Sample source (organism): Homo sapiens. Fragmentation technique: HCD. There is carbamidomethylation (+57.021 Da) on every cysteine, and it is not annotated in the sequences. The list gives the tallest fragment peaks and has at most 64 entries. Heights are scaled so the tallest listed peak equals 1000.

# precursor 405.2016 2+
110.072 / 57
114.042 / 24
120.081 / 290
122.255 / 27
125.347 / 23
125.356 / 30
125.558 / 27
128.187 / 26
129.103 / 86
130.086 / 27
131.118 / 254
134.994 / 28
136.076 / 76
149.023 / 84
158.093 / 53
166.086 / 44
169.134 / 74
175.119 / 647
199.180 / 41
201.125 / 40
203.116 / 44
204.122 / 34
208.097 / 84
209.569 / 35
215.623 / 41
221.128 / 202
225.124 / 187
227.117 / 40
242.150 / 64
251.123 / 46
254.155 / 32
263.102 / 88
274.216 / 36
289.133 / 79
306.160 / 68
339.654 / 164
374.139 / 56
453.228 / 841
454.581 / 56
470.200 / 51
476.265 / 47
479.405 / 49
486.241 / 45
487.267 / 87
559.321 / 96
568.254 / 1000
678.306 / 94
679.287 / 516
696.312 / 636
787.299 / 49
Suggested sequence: LQDFMR, likely; alternatively IQDFMR, unlikely
I/L variants: identical fragment masses.
Precursor neutral mass: 808.389 Da
Fragment ions, assuming the first: {"568.254": "y4", "453.228": "y3", "175.119": "y1", "696.312": "y5", "679.287": "y5-NH3", "120.081": "imm(F)", "225.124": "b2-NH3", "339.654": "y5-H2O^2+", "678.306": "y5-H2O", "263.102": "int(DF)", "289.133": "y2-NH3", "306.160": "y2", "242.150": "b2", "158.093": "y1-NH3"}